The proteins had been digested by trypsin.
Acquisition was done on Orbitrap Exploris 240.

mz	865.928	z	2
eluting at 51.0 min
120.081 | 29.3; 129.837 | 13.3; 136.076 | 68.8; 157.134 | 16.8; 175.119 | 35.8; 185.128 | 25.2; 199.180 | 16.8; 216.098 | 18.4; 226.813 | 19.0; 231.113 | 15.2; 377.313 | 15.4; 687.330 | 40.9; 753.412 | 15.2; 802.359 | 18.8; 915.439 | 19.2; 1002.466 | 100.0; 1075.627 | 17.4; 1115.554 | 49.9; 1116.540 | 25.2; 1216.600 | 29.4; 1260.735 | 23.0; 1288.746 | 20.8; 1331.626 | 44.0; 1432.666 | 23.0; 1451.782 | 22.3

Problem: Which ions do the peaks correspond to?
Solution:
175.119	y1 +R
687.330	y5
802.359	y6 +D
915.439	y7 +L
1002.466	y8 +S
1115.554	y9 +I
1216.600	y10 +T
1331.626	y11 +D
1432.666	y12 +T
185.128	b2 +IA
157.134	a2
216.098	internal NT
120.081	Imm-F
136.076	Imm-Y

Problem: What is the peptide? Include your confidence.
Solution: IANTDTISLDYAMFR
Conf.: 0.99

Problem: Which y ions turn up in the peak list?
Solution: y1, y5, y6, y7, y8, y9, y10, y11 and y12.

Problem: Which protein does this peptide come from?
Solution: glucan endo-1,3-beta-D-glucosidase (OLEA9_A089990, A0A8S0RXB2), residues 212 to 226; it is shared, with other genes numbering 2.